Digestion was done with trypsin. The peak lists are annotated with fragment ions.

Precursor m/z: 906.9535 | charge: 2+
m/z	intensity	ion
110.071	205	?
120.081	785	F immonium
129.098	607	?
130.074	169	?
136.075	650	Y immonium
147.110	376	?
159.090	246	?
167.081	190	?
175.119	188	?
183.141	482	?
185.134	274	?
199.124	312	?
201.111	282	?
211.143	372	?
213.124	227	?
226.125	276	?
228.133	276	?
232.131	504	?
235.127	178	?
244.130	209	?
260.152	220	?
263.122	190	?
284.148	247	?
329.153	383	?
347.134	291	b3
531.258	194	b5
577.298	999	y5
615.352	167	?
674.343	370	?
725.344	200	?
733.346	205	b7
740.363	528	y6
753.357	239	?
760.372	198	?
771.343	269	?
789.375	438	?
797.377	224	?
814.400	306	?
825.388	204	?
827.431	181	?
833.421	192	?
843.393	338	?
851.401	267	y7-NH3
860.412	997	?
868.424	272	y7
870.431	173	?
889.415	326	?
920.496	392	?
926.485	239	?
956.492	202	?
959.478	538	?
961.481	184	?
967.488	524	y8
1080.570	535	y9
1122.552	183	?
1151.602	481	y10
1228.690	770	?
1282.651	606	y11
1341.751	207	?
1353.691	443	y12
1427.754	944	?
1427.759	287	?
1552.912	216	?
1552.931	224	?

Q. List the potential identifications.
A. {"MTNLAMALVQYPDFAK": "almost certain, 99%"}

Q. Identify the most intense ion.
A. Ion: y5. m/z: 577.298. Corresponds to the last 5 residues (PDFAK), charge 1+.

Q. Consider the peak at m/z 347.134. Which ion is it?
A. m/z 347.134 = b3; the first 3 residues (MTN), charge 1+.